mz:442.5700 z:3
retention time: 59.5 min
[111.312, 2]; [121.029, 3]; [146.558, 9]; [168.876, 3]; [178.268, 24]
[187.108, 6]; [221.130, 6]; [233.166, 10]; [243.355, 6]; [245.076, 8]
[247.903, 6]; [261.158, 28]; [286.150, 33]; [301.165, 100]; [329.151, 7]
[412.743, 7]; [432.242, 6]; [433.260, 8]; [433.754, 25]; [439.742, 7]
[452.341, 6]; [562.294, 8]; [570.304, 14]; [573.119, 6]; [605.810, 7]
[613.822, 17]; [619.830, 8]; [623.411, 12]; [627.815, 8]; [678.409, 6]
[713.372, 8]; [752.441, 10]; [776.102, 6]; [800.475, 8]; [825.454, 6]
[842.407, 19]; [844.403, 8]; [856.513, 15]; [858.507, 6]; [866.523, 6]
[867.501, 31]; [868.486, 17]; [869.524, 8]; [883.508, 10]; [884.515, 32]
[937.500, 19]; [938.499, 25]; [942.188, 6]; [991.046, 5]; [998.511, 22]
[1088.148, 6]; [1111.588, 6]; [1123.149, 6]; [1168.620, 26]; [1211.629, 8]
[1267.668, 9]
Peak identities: 187.108 is b2, 412.743 is y7^2, 562.294 is z9^2, 570.304 is y9^2, 605.810 is z10^2, 613.822 is y10^2, 713.372 is c6, 842.407 is c7, 937.500 is z8, 998.511 is c8, 1111.588 is c9, 1168.620 is c10, 1211.629 is z10+H
Peptide matches:
1. VSWEPPERLGR: confident, 99%
PTMs: none; Protein's organism: Homo sapiens; Precursor neutral mass: 1324.688 Da; Stretches of unproven order: none

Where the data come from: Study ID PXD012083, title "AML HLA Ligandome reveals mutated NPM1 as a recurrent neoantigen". Organism(s): Homo sapiens. Conditions of this sample: clinical group: acute myeloid leukemia; extract: HLA-bound peptides (immunoprecipitation). The samples were not digested with a protease. Fragmented using EThcD.